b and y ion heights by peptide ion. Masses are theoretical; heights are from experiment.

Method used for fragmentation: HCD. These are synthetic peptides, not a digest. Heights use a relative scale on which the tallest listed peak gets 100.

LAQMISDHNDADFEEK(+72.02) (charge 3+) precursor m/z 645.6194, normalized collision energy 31
110.071:100 y1++
185.128:53 b2
219.134:3 y1
313.187:40 b3
348.177:26 y2
444.228:13 b4
477.219:7 y3
520.214:1 y8++
557.312:4 b5
563.253:11 b10++
588.744:13 y9++
624.288:17 y4
689.773:51 y11++
739.314:25 y5
746.315:43 y12++
794.341:4 b14++
810.352:18 y6
811.836:42 y13++
875.865:8 y14++
896.429:1 b8
911.383:26 y15++
925.379:21 y7
1039.422:21 y8
1176.480:5 y9
1291.507:3 y10
1378.539:14 y11

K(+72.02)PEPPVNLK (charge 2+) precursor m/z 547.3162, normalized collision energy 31
147.113:57 y1
260.197:11 y2
285.684:3 y5++
298.176:21 b2
311.166:10 b5++
334.211:7 y6++
374.240:12 y3
427.219:66 b3
447.258:27 y8++
473.308:1 y4
570.361:15 y5
621.324:8 b5
667.414:100 y6
796.456:36 y7
834.436:11 b7
893.509:45 y8

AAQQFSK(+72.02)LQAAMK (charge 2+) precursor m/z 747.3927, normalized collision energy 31
143.081:98 b2
147.113:100 y1
271.140:48 b3
278.153:51 y2
349.190:46 y3
399.199:38 b4
417.211:15 b7++
420.228:60 y4
473.753:4 b8++
474.763:10 y8++
546.267:23 b5
548.286:41 y5
548.297:41 y9++
573.301:4 b10++
612.326:6 y10++
661.370:39 y6
711.874:5 y12++
861.486:9 y7
946.499:2 b8
948.518:85 y8
1074.558:8 b9
1095.587:57 y9
1223.645:45 y10
1347.673:2 b12

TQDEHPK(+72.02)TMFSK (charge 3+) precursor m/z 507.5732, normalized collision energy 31
147.113:39 y1
230.114:33 b2
234.145:47 y2
256.630:1 y4++
345.140:6 b3
381.213:23 y3
407.212:2 y6++
454.709:1 b7++
455.739:86 y7++
474.183:1 b4
505.233:2 b8++
512.254:11 y4
524.268:35 y8++
588.790:6 y9++
611.242:6 b5
613.301:18 y5
646.303:65 y10++
710.332:23 y11++
813.417:12 y6
908.411:2 b7
910.470:100 y7
1009.458:2 b8
1047.529:5 y8
1140.499:1 b9
1287.567:1 b10
1291.599:2 y10

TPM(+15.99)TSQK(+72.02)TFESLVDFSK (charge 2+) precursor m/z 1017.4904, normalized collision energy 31
147.113:77 y1
199.108:63 b2
234.145:67 y2
346.143:38 b3
381.213:43 y3
447.191:48 b4
482.226:11 b8++
496.240:100 y4
534.223:21 b5
595.309:56 y5
662.281:4 b6
686.853:4 y11++
708.393:24 y6
720.340:1 b12++
795.425:12 y7
862.398:36 b7
918.440:20 y15++
924.467:19 y8
944.438:1 b16++
963.445:23 b8
966.967:34 y16++
1071.536:38 y9
1110.514:9 b9
1172.583:41 y10
1500.758:2 y12
1538.741:2 b13
1587.790:21 y13
1688.838:8 y14
1932.926:2 y16

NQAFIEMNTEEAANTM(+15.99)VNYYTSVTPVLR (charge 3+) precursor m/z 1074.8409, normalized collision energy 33
175.119:27 y1
243.109:90 b2
288.203:13 y2
314.146:100 b3
461.214:45 b4
484.324:86 y4
574.298:18 b5
585.372:75 y5
684.440:24 y6
703.341:12 b6
771.472:50 y7
834.381:7 b7
872.520:78 y8
948.424:5 b8
1035.583:84 y9
1049.472:3 b9
1178.515:3 b10
1198.647:39 y10
1307.557:4 b11
1312.690:69 y11
1378.594:3 b12
1411.758:26 y12
1558.793:4 y13
1659.841:4 y14
1773.884:3 y15
1844.921:3 y16

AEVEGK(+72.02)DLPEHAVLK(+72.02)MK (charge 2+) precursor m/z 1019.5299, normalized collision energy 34
147.113:11 y1
201.087:60 b2
278.153:22 y2
300.155:22 b3
429.198:10 b4
478.269:24 y3
562.810:8 y9++
591.353:21 y4
690.422:16 y5
761.459:20 y6
805.435:25 y13++
898.518:17 y7
919.490:10 y15++
1124.613:100 y9
1237.697:28 y10
1277.601:11 b11
1348.638:12 b12
1352.724:31 y11
1447.706:10 b13
1560.790:9 b14
1609.862:19 y13

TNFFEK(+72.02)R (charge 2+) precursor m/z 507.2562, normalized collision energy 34
175.119:27 y1
216.098:61 b2
326.177:2 y4++
363.166:7 b3
375.235:45 y2
399.711:2 y5++
420.200:1 b6++
504.278:64 y3
651.346:84 y4
798.414:100 y5
912.457:10 y6

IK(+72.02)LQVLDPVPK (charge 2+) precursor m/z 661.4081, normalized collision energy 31
147.113:8 y1
244.166:100 y2
314.207:77 b2
343.234:4 y3
384.237:2 y7++
427.292:11 b3
440.287:50 y4
555.314:7 y5
604.866:6 y10++
654.419:7 b5
668.398:10 y6
767.466:11 y7
767.503:1 b6
882.529:5 b7
1008.609:34 y9
1078.651:1 b9

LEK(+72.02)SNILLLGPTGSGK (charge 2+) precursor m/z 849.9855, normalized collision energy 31
147.113:10 y1
204.134:6 y2
243.134:12 b2
291.166:8 y3
348.188:20 y4
443.250:39 b3
449.235:3 y5
530.282:5 b4
546.288:24 y6
585.348:5 y12++
603.310:100 y7
644.325:12 b5
676.395:3 b12++
716.394:46 y8
728.922:1 y14++
757.409:9 b6
793.443:3 y15++
829.478:44 y9
870.493:8 b7
942.562:46 y10
983.577:3 b8
1055.646:12 y11
1153.683:1 b10
1169.689:16 y12
1256.721:20 y13
1456.837:6 y14
1552.858:1 b15

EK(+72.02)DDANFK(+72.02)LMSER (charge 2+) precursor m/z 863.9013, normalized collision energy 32
175.119:43 y1
304.162:12 y2
330.166:30 b2
391.194:82 y3
418.221:5 y6++
445.193:7 b3
522.234:73 y4
548.776:1 y8++
560.220:5 b4
584.295:1 y9++
631.257:7 b5
635.318:100 y5
745.300:4 b6
835.434:73 y6
892.368:3 b7
982.503:60 y7
1092.484:1 b8
1096.546:44 y8
1167.583:30 y9
1205.568:1 b9
1282.610:29 y10
1336.609:1 b10
1397.637:66 y11

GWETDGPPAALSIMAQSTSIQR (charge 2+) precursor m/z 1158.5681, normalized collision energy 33
175.119:77 y1
244.108:61 b2
303.178:20 y2
416.262:15 y3
503.294:14 y4
691.373:47 y6
819.432:47 y7
835.948:56 y16++
890.469:61 y8
1021.510:100 y9
1134.594:17 y10
1221.626:85 y11
1334.710:51 y12
1405.747:43 y13
1573.837:38 y15

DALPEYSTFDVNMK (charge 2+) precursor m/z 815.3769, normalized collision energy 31
147.113:23 y1
187.071:100 b2
278.153:15 y2
300.155:26 b3
392.196:34 y3
397.208:6 b4
471.223:2 y8++
491.265:33 y4
606.292:25 y5
665.803:82 y11++
722.345:2 y12++
753.360:22 y6
854.408:32 y7
941.440:70 y8
1024.462:2 b9
1104.503:82 y9
1233.546:29 y10
1330.598:67 y11
1483.641:1 b13

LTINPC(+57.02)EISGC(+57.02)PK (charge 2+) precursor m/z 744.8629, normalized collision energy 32
147.113:20 y1
215.139:57 b2
244.166:22 y2
328.223:1 b3
331.171:1 y6++
442.266:12 b4
461.218:9 y4
475.707:3 y8++
524.234:63 y9++
539.319:2 b5
548.250:38 y5
581.255:6 y10++
661.334:20 y6
688.321:2 y12++
790.376:16 y7
828.392:1 b7
950.407:16 y8
1028.508:1 b9
1047.460:100 y9
1085.530:2 b10
1161.503:34 y10
1274.587:3 y11
1375.634:1 y12